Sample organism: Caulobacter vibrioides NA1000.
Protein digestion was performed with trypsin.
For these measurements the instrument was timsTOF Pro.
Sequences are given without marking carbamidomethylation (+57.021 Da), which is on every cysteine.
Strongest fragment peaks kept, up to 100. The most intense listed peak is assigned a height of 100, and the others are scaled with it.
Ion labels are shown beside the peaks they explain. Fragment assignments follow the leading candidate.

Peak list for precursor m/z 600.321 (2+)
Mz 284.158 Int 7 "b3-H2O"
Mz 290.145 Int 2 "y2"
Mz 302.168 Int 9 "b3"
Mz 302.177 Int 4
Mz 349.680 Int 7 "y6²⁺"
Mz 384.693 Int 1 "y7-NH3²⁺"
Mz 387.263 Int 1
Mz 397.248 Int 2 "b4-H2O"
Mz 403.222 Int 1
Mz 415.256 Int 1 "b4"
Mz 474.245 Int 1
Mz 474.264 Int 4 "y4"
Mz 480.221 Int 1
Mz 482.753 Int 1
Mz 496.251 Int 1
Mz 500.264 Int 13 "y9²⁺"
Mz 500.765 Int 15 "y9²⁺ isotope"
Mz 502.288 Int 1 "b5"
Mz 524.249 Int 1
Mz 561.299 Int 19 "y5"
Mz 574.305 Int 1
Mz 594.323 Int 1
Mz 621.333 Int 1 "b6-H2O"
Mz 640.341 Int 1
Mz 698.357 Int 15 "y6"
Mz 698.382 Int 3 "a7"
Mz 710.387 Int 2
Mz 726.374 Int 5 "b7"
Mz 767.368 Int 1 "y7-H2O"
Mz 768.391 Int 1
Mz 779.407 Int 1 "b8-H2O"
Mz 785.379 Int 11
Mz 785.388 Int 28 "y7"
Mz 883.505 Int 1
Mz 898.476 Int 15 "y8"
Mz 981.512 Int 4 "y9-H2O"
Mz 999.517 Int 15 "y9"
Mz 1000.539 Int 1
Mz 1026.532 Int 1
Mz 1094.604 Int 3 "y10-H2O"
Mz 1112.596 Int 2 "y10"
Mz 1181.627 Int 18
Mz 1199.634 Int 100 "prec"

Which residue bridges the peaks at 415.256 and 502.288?
It works out to 87.032, which fits serine (S) (residue mass 87.032).

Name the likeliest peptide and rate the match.
SLTLSHSAIDR
Reliability: firm, 99%

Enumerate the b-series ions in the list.
b3, b4, b5 and b7.

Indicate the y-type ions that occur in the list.
y2, y4, y5, y6, y7, y8, y9 and y10.

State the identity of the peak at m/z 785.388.
The peak at m/z 785.388 is y7: the last 7 residues (SHSAIDR), charge 1+.

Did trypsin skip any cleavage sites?
Missed cleavages: none.